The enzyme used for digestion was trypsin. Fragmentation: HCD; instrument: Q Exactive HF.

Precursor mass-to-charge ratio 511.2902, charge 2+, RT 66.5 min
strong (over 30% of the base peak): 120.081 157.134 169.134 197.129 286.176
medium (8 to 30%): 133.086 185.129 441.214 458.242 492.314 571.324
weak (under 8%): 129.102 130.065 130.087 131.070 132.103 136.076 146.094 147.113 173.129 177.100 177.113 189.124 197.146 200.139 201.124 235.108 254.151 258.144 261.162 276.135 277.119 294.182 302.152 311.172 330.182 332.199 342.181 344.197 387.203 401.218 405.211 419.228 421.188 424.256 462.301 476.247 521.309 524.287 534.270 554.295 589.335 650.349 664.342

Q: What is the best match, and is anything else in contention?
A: ALFSIGFPVA
Estimated confidence: 98%

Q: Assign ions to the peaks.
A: y2 at 189.124, y3 at 286.176, b2 at 185.129, b3 at 332.199, b4 at 419.228, b6 at 589.335, b4-H2O at 401.218, b6-H2O at 571.324, a2 at 157.134, internal-PV-CO at 169.134, internal-SI-CO at 173.129, internal-PV at 197.129, internal-SI at 201.124, internal-FS at 235.108, internal-SIG at 258.144, internal-LF at 261.162, internal-GFP at 302.152, internal-FPV at 344.197, internal-FSIG at 405.211, Imm-F at 120.081

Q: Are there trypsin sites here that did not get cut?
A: There are none.

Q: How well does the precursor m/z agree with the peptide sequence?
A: m/z calculated: 511.2895. Resulting error: +1.4 ppm.

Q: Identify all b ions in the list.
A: b2, b3, b4 and b6.

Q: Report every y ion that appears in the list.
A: y2 and y3.